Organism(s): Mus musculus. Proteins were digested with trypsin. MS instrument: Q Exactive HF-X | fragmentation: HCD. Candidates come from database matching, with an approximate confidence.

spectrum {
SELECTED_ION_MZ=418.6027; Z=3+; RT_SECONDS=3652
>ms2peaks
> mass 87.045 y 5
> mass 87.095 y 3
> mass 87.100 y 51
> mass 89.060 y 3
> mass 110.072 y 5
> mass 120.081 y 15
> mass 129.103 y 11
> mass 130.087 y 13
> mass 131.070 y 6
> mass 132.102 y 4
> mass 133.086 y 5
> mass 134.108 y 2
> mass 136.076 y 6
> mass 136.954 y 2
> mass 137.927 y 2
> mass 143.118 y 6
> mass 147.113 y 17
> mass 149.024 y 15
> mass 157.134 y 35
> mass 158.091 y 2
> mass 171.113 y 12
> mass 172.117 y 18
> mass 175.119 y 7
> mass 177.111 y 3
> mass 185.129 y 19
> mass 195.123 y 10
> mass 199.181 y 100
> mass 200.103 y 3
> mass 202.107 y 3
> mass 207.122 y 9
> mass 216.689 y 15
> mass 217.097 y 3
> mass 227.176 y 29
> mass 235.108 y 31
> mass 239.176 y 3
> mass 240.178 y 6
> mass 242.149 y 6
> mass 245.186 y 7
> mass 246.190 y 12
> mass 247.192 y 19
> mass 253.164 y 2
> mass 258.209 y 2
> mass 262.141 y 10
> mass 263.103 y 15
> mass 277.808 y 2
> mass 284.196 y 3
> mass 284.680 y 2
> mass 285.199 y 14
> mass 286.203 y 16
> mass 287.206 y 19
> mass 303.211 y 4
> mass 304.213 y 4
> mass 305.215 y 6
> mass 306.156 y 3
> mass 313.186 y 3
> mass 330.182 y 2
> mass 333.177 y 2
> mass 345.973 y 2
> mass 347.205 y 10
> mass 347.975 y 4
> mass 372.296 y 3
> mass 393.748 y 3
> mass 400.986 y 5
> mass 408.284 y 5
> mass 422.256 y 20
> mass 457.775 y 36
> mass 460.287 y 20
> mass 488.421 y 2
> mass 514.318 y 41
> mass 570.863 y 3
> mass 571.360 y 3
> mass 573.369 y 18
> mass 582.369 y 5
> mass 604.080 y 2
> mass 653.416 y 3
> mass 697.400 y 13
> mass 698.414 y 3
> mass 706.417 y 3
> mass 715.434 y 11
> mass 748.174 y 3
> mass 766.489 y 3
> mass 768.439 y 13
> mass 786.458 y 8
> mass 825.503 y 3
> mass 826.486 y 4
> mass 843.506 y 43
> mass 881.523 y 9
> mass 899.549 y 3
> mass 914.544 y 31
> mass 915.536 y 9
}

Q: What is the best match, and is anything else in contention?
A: LILAGALRIADK
Confidence: 99%

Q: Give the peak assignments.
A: 199.18 is a2; 843.51 is y8; 514.32 is y10²⁺; 457.78 is y9²⁺; 914.54 is y9; 227.18 is b2; 422.26 is y8²⁺; 147.11 is y1; 130.09 is y1-NH3; 129.10 is y1-H2O; 262.14 is y2; 242.15 is int. LAG; 826.49 is y8-NH3; 571.36 is y11²⁺+i; 393.75 is y7²⁺; 570.86 is y11²⁺; 825.50 is y8-H2O; 313.19 is int. LAGA; 698.41 is y6-NH3; 200.10 is int. AGA; 333.18 is y3

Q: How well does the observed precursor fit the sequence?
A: Using the theoretical m/z of 418.6028, one obtains an error of -0.3 ppm.

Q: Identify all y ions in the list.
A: y1, y2, y3, y7, y8, y9, y10 and y11.

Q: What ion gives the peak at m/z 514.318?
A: The peak at m/z 514.318 is assigned to y10²⁺, which represents the last 10 residues (LAGALRIADK), charge 2+.